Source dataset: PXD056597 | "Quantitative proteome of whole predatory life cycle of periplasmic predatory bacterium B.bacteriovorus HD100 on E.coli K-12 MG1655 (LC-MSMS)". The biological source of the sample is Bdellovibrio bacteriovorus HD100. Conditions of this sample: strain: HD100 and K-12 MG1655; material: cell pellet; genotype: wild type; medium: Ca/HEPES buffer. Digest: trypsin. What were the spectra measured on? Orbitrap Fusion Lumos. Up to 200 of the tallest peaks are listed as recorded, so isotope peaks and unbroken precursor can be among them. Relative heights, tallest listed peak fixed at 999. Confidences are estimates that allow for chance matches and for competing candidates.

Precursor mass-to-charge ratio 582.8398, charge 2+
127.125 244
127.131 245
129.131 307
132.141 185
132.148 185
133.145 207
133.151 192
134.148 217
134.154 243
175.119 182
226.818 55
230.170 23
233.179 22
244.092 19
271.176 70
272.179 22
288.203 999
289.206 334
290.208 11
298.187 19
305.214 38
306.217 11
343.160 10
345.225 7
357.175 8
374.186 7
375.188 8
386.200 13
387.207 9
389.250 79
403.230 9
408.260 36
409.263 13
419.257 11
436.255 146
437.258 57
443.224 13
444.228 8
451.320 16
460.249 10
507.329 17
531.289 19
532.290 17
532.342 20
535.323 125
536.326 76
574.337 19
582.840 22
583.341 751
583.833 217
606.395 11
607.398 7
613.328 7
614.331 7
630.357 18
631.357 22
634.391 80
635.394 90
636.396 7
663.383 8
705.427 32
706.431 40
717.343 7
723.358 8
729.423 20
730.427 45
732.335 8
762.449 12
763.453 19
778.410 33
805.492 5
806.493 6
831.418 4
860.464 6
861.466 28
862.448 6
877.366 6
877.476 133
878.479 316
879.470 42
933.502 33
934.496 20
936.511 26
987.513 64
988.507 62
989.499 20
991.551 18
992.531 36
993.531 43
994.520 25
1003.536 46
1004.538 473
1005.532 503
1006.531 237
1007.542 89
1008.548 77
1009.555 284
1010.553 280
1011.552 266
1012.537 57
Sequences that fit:
  (+304.21)-MVVAGDLR 0.99
Chemical formula: C44[13C]7H90N12[15N]2O14S | Mass error: -0.6 ppm | Explained intensity: 50% | Backbone bonds with an ion: 7 of 7 | Measured neutral mass: 1163.665 Da | Stretches of unproven order: none
Fragment matches:
127.125  tag reporter
127.131  tag reporter
129.131  tag reporter
132.141  tag reporter
132.148  tag reporter
133.145  tag reporter
133.151  tag reporter
134.148  tag reporter
134.154  tag reporter
175.119  y1
244.092  internal AGD
271.176  y2-NH3
272.179  y2-NH3 M+1
288.203  y2
289.206  y2 M+1
290.208  y2 M+2
305.214  whole tag
306.217  whole tag M+1
343.160  internal VAGD
357.175  internal AGDL
386.200  y3-NH3
403.230  y3
408.260  a1
409.263  a1 M+1
436.255  b1
437.258  b1 M+1
443.224  y4-NH3
444.228  y4-NH3 M+1
460.249  y4
507.329  a2
531.289  y5
535.323  b2
536.326  b2 M+1
582.840  p(2+)
606.395  a3
607.398  a3 M+1
613.328  y6-NH3
630.357  y6
634.391  b3
705.427  b4
729.423  y7
762.449  b5
877.476  b6